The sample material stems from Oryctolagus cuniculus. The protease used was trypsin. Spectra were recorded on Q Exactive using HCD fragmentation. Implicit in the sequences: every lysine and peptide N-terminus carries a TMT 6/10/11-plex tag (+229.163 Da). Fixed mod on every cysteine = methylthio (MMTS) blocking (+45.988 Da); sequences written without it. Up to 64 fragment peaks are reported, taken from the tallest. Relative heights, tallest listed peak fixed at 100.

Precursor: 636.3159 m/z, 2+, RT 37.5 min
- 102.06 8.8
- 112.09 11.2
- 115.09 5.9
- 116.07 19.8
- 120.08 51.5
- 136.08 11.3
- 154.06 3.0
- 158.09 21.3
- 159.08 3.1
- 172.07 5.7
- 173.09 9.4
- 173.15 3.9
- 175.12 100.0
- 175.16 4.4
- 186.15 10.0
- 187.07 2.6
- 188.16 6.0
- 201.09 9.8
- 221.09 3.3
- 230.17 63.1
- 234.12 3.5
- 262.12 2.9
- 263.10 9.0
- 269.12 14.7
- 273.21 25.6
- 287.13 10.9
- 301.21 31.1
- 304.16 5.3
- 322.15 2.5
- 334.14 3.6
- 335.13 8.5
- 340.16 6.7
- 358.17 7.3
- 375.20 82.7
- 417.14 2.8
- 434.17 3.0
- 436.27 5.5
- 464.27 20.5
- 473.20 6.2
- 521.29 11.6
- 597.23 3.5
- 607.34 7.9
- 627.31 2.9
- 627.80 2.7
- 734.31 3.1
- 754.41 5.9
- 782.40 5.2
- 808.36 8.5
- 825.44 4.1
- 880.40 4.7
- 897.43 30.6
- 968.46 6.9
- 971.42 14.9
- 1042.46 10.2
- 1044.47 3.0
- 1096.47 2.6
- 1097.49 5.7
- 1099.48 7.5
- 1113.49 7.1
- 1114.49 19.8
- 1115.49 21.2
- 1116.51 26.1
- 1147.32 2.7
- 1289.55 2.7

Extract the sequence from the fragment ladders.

The precursor ion (m/z 636.3159, charge 2+) has a neutral mass of 1270.617 Da.

y ions: C-terminus first, starting mass water plus a proton (19.018):
y1 175.12: +156.10 = R
y2 304.16: +129.04 = E
y3 375.20: +71.04 = A
y? 808.36: +433.16 = residues left unassigned
y? 971.42: +163.06 = Y
The last y ion falls 300.20 short of MH+, which corresponds to A with the terminal +229.16

b series | from N-terminus | start H+ (1.007):
b1 301.21: +300.20 = A with the terminal +229.16
b2 464.27: +163.06 = Y
b3 521.29: +57.02 = G
b5 782.40: +261.11 = a gap consistent with F + N
b6 897.43: +115.03 = D
b7 968.46: +71.03 = A
MH+ minus water minus the last b ion: 285.15 = a gap consistent with E + R, or V + W

Putting the steps together: AYG[261.11 Da]DAER. This is not a full sequence.

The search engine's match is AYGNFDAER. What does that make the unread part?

261.11 = NF (calculated 261.111)
The peptide's calculated mass is 1270.615 Da.

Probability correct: 99%
Matched peaks: 102.06: imm. E | 112.09: imm. R-NH3 | 120.08: imm. F | 136.08: imm. Y | 158.09: y1-NH3 | 159.08: DA-CO internal | 172.07: GN internal | 173.09: AE-CO internal | 175.12: y1 | 187.07: DA internal | 201.09: AE internal | 221.09: YG internal | 230.17: intact tag | 234.12: NF-CO internal | 262.12: NF internal | 263.10: FD internal | 273.21: a1 | 287.13: y2-NH3 | 301.21: b1 | 304.16: y2 | 334.14: FDA internal | 335.13: YGN internal | 358.17: y3-NH3 | 375.20: y3 | 434.17: GNFD internal | 436.27: a2 | 464.27: b2 | 473.20: y4-NH3 | 521.29: b3 | 627.31: prec-H2O++ | 627.80: prec-NH3++ | 734.31: y6-NH3 | 754.41: a5 | 782.40: b5 | 808.36: y7 | 880.40: b6-NH3 | 897.43: b6 | 968.46: b7 | 971.42: y8